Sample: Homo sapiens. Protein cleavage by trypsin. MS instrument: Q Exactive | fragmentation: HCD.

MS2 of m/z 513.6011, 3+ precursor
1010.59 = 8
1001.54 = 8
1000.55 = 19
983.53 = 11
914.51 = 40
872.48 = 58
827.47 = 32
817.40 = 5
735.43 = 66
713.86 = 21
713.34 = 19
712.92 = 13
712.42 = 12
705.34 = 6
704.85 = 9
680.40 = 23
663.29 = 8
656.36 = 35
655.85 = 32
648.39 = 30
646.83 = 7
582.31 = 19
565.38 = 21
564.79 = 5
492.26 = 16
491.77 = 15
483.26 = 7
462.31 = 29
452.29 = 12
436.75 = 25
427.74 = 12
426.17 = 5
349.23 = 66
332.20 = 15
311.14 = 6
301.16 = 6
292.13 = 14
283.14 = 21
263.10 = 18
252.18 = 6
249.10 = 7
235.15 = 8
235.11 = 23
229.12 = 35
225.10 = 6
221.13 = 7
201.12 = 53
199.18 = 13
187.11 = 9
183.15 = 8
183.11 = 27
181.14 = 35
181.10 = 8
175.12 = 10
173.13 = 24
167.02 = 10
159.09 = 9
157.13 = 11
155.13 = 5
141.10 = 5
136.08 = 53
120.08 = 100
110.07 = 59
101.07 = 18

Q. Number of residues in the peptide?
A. A total of 12 residues.

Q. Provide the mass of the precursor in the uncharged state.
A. Applying (m/z − 1.00728) × 3 yields 1537.781 Da.

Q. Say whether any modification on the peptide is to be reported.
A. Yes, record a heavy SILAC label on R12.

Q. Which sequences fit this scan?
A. {"LDFYQHSWLPAR[Label:13C(6)]": "secure"}

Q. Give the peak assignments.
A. 101.07 Q immonium | 110.07 H immonium | 120.08 F immonium | 136.08 Y immonium | 159.09 W immonium | 175.12 y3^2 | 181.14 y1 | 201.12 a2 | 225.10 int HS | 229.12 b2 | 235.11 int DF-CO | 252.18 y2 | 263.10 int DF | 283.14 int FY-CO | 292.13 int YQ | 311.14 int FY | 332.20 y3-NH3 | 349.23 y3 | 426.17 int DFY | 427.74 y7-H2O^2 | 436.75 y7^2 | 462.31 y4 | 491.77 y8-H2O^2 | 492.26 y8-NH3^2 | 582.31 y9^2 | 646.83 y10-H2O^2 | 648.39 y5 | 704.85 y11-NH3^2 | 735.43 y6 | 872.48 y7 | 1000.55 y8

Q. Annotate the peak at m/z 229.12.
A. m/z 229.12 = b2; the first 2 residues (LD), charge 1+.

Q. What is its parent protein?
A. MYG1 exonuclease (MYG1, Q9HB07), residues 232 to 243.